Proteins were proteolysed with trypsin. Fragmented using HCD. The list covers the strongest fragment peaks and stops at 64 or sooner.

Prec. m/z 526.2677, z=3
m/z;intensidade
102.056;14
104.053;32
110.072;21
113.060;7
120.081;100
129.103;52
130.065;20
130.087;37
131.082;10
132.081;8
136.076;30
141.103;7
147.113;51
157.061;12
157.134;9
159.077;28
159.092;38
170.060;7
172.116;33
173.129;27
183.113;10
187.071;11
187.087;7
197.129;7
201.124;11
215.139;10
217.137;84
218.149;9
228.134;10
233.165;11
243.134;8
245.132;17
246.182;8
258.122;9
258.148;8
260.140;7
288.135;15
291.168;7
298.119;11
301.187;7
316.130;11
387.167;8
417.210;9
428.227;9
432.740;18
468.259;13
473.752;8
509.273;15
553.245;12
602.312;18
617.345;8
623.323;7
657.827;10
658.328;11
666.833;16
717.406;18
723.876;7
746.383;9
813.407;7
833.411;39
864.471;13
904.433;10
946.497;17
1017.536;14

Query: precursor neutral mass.
1575.781 Da, calculated as (m/z − 1.00728) × 3.

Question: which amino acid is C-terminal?
Lysine, symbol K.

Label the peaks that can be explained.
147.11 → y1 +K
218.15 → y2 +A
746.38 → y6
833.41 → y7 +S
417.21 → y7^2
946.50 → y8 +I
473.75 → y8^2
1017.54 → y9 +A
509.27 → y9^2
602.31 → y10^2 +W
666.83 → y11^2 +E
245.13 → b2 +ML
129.10 → y1-H2O
130.09 → y1-NH3
201.12 → y2-NH3
657.83 → y11-H2O^2
217.14 → a2
215.14 → int(LE-CO)
243.13 → int(LE)
288.14 → int(EW-CO)
298.12 → int(EW-H2O)
316.13 → int(EW)
387.17 → int(EWA)
102.06 → imm. E
104.05 → imm. M
159.09 → imm. W
658.33 → y11-H2O^2+i

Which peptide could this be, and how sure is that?
MLEWAISENREAK (0.99)

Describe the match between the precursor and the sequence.
Compared with the calculated m/z (526.2645), the error amounts to +6.2 ppm.